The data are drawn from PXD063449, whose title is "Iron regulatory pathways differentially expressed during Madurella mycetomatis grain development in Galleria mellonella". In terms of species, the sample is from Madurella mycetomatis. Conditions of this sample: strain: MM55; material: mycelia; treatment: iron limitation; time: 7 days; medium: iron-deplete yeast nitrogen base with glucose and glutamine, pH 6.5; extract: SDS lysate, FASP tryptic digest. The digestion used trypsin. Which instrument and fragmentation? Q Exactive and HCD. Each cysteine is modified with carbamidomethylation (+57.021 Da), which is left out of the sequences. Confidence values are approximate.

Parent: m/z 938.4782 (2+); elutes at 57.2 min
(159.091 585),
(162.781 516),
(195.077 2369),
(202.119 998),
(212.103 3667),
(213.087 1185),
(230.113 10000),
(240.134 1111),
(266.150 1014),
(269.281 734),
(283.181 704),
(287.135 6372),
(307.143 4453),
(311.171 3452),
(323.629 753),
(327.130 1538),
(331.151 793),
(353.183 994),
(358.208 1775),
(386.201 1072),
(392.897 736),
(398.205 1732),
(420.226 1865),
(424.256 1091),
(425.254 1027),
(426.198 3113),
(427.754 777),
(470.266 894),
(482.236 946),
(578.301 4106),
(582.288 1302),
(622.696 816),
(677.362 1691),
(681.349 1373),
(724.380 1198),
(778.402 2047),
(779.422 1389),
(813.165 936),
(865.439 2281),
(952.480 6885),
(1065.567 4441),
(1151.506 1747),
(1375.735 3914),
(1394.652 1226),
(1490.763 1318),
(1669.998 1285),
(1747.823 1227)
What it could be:
  TQGVDPNVISSTVGTLCK - 99%
PTMs: only the fixed ones
Calculated mass: 1874.9408 Da
Precursor error: +0.6 ppm
Matched intensity: 70%
Backbone bonds with an ion: 12 of 17
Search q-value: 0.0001
Protein match: Ca3427-like PBP 2 domain-containing protein (MMYC01_207227, A0A175VX93)
Position in protein: 277-294
Precursor neutral mass: 1874.942 Da
Order not shown by the fragments: T1-Q2, P6-V8, G14-T15, C17-K18
Assigned peaks:
202.119  a2
212.103  b2-H2O
213.087  b2-NH3
230.113  b2
287.135  b3
307.143  y2
311.171  internal PNV
327.130  internal DPN
358.208  a4
386.201  b4
420.226  y3
424.256  internal PNVI
426.198  internal VDPN
578.301  y5
677.362  y6
778.402  y7
865.439  y8
952.480  y9
1065.567  y10
1375.735  y13
1490.763  y14